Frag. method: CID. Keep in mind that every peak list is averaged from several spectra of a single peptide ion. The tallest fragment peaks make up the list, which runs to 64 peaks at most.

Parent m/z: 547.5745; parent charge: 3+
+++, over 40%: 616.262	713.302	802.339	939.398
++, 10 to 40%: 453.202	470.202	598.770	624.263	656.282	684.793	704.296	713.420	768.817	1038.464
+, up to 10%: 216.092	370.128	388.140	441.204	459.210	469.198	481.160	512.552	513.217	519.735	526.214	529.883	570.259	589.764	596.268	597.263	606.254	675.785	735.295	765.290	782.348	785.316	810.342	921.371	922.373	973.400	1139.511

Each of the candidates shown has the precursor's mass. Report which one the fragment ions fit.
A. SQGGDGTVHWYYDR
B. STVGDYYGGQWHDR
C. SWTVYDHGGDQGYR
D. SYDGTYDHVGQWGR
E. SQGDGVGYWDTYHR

A. The number of matched b and y ions is 15 for A, 0 for B, 0 for C, 0 for D and 5 for E.

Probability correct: 99%
Annotation: 216.09: b_2, 453.20: y_3, 470.20: y_6++, 513.22: b_10++, 519.74: y_7++, 570.26: y_8++, 589.76: y_9-H2O++, 598.77: y_9++, 616.26: y_4, 656.28: y_10++, 675.79: y_11-H2O++, 684.79: y_11++, 704.30: y_12-H2O++, 713.30: y_12++, 768.82: y_13-NH3++, 785.32: y_5-NH3, 802.34: y_5, 922.37: y_6-NH3, 939.40: y_6, 1038.46: y_7, 1139.51: y_8